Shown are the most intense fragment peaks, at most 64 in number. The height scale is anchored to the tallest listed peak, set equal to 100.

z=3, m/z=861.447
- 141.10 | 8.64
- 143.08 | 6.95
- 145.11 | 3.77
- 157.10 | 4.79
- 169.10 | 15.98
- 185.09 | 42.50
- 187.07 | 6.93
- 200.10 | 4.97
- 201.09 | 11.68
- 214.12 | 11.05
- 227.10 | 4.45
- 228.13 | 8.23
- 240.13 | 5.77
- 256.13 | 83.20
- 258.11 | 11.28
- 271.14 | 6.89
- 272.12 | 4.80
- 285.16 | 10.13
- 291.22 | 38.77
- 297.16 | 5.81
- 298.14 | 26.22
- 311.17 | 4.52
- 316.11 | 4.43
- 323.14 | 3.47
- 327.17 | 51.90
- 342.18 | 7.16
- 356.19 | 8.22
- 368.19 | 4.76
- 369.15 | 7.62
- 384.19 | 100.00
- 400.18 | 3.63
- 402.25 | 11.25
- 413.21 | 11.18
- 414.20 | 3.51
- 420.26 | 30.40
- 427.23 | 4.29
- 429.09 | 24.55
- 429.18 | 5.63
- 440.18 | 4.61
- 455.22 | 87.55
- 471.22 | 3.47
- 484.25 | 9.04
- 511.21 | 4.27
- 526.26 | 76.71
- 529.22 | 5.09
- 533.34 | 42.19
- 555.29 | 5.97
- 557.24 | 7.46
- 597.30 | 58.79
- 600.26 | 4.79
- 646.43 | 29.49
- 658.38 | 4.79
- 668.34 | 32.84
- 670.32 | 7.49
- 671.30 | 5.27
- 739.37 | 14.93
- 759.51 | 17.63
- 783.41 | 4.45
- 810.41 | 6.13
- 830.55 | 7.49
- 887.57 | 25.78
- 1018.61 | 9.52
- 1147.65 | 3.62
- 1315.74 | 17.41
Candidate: [Acetyl]-AAAAGAAAAAAAEGEAPAEMGALLLEK[iTRAQ4plex]
Conf.: high
Elemental formula: C108[13C]3H184N29[15N]O38S | Intensity explained: 88% | Bond coverage: 20 of 26 | Species: Homo sapiens | Precursor neutral mass: 2581.319 Da
Assignments:
384.19: b5
455.22: b6
256.13: b3
526.26: b7
597.30: b8
327.17: b4
185.09: b2
533.34: y3
291.22: y1
668.34: b9
420.26: y2
646.43: y4
298.14: int(EAP)
887.57: y7
759.51: y5
1315.74: y11
169.10: int(AP)
739.37: b10
201.09: int(AE)
258.11: int(AEG)
402.25: y2-H2O
214.12: int(AAA)
285.16: int(AAAA)
1018.61: y8
141.10: int(AP-CO)
228.13: a3
356.19: a5
830.55: y6
557.24: int(PAEMGA)
143.08: int(AA)
187.07: int(EG)
271.14: int(AAAG)
810.41: b11
240.13: int(APA)
429.18: int(PAEM)
200.10: int(AAG)
272.12: int(AAE)
658.38: y11++
157.10: a2
316.11: int(EGE)
427.23: a6
145.11: tag ion
1147.65: y9

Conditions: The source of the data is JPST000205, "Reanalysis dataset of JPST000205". The sample was sourced from Homo sapiens. Sample conditions: strain: HCT116; material: cells; health: colorectal cancer; itraq mix: metastatic clone (116, 117) vs non-metastatic parent clone (114, 115). Proteolysis: trypsin. Recorded on LTQ Orbitrap Velos.